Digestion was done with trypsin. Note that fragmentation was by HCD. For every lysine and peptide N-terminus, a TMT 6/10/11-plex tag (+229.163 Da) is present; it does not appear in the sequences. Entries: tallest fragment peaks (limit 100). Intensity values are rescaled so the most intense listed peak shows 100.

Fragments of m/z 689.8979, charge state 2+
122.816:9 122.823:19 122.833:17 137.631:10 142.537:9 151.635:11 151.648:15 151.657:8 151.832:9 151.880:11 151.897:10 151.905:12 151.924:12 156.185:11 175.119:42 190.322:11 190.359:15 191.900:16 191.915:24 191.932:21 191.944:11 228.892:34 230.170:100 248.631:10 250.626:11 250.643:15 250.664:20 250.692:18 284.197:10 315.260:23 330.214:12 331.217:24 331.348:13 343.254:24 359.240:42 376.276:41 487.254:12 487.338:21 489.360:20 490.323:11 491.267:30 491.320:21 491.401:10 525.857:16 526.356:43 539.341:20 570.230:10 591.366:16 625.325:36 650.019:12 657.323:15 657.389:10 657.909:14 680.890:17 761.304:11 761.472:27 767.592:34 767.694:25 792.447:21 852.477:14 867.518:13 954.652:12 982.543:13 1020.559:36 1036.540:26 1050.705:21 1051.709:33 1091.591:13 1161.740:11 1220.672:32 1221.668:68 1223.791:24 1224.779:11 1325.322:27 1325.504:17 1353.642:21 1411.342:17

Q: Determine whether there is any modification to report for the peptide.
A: No reportable modification.

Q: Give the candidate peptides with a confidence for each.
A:
- IFTSNIDALR: secure

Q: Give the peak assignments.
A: y1 (175.119), intact tag (230.170), a1 (315.260), b1 (343.254), y3 (359.240), b2 (490.323), b3 (591.366), parent-H2O^2+ (680.890), b5 (792.447), b7 (1020.559), y9 (1036.540), b8 (1091.591)

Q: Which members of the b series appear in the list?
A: b1, b2, b3, b5, b7 and b8.

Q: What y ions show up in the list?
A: y1, y3 and y9.